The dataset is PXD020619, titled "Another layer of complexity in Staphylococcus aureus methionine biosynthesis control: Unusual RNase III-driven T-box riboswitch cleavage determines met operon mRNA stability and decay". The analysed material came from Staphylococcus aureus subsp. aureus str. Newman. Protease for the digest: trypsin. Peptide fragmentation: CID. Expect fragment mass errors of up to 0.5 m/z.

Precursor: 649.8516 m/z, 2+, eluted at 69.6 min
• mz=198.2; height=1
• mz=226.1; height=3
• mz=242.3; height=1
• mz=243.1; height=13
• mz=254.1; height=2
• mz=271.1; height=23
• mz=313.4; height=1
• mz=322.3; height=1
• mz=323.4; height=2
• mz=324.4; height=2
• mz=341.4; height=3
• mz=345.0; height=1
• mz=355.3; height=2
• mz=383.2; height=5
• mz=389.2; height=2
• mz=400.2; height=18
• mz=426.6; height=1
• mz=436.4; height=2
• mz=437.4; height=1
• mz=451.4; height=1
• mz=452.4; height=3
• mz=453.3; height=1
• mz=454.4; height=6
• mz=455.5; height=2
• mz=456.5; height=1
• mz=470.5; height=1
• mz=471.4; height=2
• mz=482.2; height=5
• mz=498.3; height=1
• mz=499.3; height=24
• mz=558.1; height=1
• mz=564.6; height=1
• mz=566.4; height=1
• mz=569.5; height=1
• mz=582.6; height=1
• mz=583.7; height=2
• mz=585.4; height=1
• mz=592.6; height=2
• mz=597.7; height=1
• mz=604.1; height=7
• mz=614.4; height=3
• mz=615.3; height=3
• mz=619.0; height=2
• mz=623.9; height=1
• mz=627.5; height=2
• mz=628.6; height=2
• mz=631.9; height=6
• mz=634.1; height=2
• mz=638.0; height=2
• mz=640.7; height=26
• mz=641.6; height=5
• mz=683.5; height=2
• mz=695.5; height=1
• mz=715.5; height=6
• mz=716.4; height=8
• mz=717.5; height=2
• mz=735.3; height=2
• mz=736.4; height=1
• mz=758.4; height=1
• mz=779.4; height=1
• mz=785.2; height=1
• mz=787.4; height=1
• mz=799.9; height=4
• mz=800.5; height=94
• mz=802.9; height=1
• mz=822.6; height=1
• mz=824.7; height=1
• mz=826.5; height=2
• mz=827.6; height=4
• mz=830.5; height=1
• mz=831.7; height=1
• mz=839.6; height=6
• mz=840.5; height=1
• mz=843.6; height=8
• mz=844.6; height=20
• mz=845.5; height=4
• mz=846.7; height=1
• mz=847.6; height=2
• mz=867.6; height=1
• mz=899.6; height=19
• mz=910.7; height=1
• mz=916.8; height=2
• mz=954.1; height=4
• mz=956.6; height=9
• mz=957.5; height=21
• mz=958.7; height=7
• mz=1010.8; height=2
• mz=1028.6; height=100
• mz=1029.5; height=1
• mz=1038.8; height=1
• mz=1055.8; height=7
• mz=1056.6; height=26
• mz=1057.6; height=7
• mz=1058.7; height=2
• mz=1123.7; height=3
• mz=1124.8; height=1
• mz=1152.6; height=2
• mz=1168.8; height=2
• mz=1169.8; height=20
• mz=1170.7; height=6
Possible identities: {"[+57.0215]-NVEVPVSQLEK": "55%", "anything else": "45%"}
Measured neutral mass: 1297.689 Da
Interpreted peaks:
800.5	y7+
899.6	y8+
1028.6	y9+
271.1	b2+
400.2	b3+
499.3	b4+
254.1	b2-NH3+
383.2	b3-NH3+
482.2	b4-NH3+
243.1	a2+
640.7	precursor-H2O++
1029.5	y9+ 13C